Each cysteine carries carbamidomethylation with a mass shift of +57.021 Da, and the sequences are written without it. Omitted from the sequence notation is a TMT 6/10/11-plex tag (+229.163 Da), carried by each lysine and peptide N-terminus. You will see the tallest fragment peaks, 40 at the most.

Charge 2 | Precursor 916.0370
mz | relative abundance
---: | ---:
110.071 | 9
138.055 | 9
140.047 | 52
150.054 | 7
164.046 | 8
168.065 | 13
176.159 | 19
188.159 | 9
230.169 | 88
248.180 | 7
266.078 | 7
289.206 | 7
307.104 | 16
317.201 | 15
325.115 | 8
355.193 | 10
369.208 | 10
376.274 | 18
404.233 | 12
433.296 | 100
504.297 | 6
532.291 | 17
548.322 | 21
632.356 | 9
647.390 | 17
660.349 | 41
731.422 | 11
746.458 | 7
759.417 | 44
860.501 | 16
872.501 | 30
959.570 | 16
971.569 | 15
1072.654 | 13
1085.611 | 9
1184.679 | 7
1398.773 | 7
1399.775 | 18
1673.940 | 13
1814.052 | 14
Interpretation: SSQQVIVNVVDGK
Posterior probability: 0.99
Modifications: only the fixed ones
Formula: C74[13C]8H141N19[15N]2O25
Error: -1.2 ppm
Explained intensity: 70%
Cleavages seen: 12 of 12
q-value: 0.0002
Source protein: Uncharacterized protein (NEMVEDRAFT_v1g238978, A7RKR8)
Residues: 233-245
Species: Nematostella vectensis
Order not shown by the fragments: none
Interpreted peaks: 230.169: intact tag; 289.206: a1; 317.201: b1; 376.274: y1; 404.233: b2; 433.296: y2; 504.297: a3; 532.291: b3; 548.322: y3; 632.356: a4; 647.390: y4; 660.349: b4; 731.422: a5; 746.458: y5; 759.417: b5; 860.501: y6; 872.501: b6; 959.570: y7; 971.569: b7; 1072.654: y8; 1085.611: b8; 1184.679: b9; 1398.773: b11

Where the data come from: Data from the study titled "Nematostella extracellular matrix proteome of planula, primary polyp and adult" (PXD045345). Taxonomy: Nematostella vectensis. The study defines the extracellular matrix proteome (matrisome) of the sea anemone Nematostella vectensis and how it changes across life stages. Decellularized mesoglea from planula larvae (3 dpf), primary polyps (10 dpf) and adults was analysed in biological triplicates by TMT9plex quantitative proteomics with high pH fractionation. Protein digestion was performed with trypsin. The measurements were made on Q Exactive.